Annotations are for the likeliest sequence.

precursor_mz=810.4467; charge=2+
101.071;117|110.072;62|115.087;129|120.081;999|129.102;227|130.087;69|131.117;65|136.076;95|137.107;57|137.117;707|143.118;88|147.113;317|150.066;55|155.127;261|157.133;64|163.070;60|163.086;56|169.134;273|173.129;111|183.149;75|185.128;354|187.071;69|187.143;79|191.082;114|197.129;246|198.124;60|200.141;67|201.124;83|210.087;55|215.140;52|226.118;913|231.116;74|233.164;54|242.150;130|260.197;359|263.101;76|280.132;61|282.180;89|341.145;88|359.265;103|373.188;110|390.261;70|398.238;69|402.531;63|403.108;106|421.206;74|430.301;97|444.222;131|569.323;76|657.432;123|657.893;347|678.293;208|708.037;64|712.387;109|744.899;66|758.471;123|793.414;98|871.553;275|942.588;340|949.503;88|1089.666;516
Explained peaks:
  147.113 y1 +K
  260.197 y2 +L
  359.265 y3 +V
  430.301 y4 +A
  657.432 y6 +NI
  758.471 y7 +T
  871.553 y8 +L
  942.588 y9 +A
  1089.666 y10 +F
  657.893 y12++ +PQ
  191.082 b1 +[Carbamyl]-F
  678.293 b5
  129.102 y1-H2O
  130.087 y1-NH3
  163.086 a1
  341.145 internal DPQ
  373.188 internal PQF
  398.238 internal NIAV
  444.222 internal PQFA
  101.071 immonium Q
  120.081 immonium F
Proposed sequence: [Carbamyl]-FDPQFALTNIAVLK 99%
Mods: carbamylation on the N-terminus | Mass error: +4.3 ppm | Matched intensity: 47% | Organism: Homo sapiens | Precursor neutral mass: 1618.879 Da | Residues whose order the peaks leave open: P3-Q4, N9-I10

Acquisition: The analysed material came from Homo sapiens. Sample conditions: material: formalin-fixed paraffin-embedded tumor tissue; clinical group: diffuse large B-cell lymphoma; mixed: patient tumor and super-SILAC cell line standard; extract: tryptic peptides, strong anion exchange fractionation. Digestion was done with trypsin. Precursors were fragmented using HCD.